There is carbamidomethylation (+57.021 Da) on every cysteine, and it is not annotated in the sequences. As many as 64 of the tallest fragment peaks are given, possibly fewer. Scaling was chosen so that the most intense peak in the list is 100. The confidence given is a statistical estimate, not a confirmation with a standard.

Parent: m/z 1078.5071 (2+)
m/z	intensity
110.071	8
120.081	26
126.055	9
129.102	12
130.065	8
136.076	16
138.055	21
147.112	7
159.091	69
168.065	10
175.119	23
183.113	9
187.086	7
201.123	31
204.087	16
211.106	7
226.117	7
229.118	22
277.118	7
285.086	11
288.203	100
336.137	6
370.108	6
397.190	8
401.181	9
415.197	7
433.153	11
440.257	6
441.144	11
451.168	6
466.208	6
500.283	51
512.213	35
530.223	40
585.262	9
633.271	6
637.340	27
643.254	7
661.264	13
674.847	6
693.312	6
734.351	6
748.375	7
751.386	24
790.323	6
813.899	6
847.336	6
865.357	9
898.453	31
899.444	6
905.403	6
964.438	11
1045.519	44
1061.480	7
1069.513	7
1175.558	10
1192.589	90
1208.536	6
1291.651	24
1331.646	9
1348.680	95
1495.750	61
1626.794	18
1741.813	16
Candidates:
  EVWDMFGVFFFNHPDLR, probability 99%
Formula: C104H138N24O25S; Calculated monoisotopic mass: 2154.9986 Da; Mass error: +0.5 ppm; Matched intensity: 82%; Backbone bonds with an ion: 14 of 16; Organism: Mus musculus; Stretches of unproven order: E1-V2, P14-D15
Peak annotations:
175.119,y1 +R
288.203,y2 +L
500.283,y4 +PD
637.340,y5 +H
751.386,y6 +N
898.453,y7 +F
1045.519,y8 +F
1192.589,y9 +F
1291.651,y10 +V
1348.680,y11 +G
674.847,y11(2+)
1495.750,y12 +F
748.375,y12(2+)
1626.794,y13 +M
813.899,y13(2+)
1741.813,y14 +D
229.118,b2 +EV
415.197,b3 +W
530.223,b4 +D
661.264,b5 +M
865.357,b7 +FG
734.351,y6-NH3
1175.558,y9-NH3
1331.646,y11-NH3
211.106,b2-H2O
397.190,b3-H2O
512.213,b4-H2O
643.254,b5-H2O
790.323,b6-H2O
847.336,b7-H2O
201.123,a2
633.271,a5
1069.513,precursor-H2O(2+)
336.137,internal MFG
401.181,internal VWD
433.153,internal WDM
451.168,internal DMFG
110.071,imm. H
120.081,imm. F
159.091,imm. W

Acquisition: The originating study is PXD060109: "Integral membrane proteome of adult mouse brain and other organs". Species: Mus musculus. The sample: genotype: wild type; material: forebrain; extract: integral membrane fraction (carbonate-extracted); time: adult. Proteins were digested with trypsin.